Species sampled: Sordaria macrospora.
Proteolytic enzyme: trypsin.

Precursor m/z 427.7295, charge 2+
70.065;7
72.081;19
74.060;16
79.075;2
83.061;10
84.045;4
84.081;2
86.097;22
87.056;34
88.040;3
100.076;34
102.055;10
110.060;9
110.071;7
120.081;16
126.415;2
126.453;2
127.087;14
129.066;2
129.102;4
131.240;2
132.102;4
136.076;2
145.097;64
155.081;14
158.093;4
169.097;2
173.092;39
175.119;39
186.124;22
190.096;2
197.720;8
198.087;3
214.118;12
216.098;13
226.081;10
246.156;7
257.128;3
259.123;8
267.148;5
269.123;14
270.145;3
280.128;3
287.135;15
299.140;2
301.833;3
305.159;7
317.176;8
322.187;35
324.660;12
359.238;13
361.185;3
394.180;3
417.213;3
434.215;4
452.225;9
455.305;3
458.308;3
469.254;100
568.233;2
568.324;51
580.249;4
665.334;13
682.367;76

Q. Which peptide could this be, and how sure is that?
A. ATNVFFR (confidence 99%)

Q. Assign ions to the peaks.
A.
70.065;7 [?]
72.081;19 [imm. V]
74.060;16 [imm. T]
79.075;2 [?]
83.061;10 [?]
84.045;4 [?]
84.081;2 [?]
86.097;22 [?]
87.056;34 [imm. N]
88.040;3 [?]
100.076;34 [?]
102.055;10 [?]
110.060;9 [?]
110.071;7 [?]
120.081;16 [imm. F]
126.415;2 [?]
126.453;2 [?]
127.087;14 [?]
129.066;2 [?]
129.102;4 [?]
131.240;2 [?]
132.102;4 [?]
136.076;2 [?]
145.097;64 [a2]
155.081;14 [b2-H2O]
158.093;4 [y1-NH3]
169.097;2 [?]
173.092;39 [b2]
175.119;39 [y1]
186.124;22 [internal NV-CO]
190.096;2 [?]
197.720;8 [?]
198.087;3 [internal TN-H2O]
214.118;12 [internal NV]
216.098;13 [internal TN]
226.081;10 [?]
246.156;7 [?]
257.128;3 [?]
259.123;8 [?]
267.148;5 [?]
269.123;14 [b3-H2O]
270.145;3 [?]
280.128;3 [?]
287.135;15 [b3]
299.140;2 [?]
301.833;3 [?]
305.159;7 [y2-NH3]
317.176;8 [?]
322.187;35 [y2]
324.660;12 [?]
359.238;13 [?]
361.185;3 [internal NVF]
394.180;3 [?]
417.213;3 [?]
434.215;4 [?]
452.225;9 [y3-NH3]
455.305;3 [?]
458.308;3 [?]
469.254;100 [y3]
568.233;2 [?]
568.324;51 [y4]
580.249;4 [?]
665.334;13 [y5-NH3]
682.367;76 [y5]

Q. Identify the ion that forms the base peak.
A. m/z: 469.254 | Ion: y3 | Description: the last 3 residues (FFR), charge 1+

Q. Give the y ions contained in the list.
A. y1, y2, y3, y4 and y5.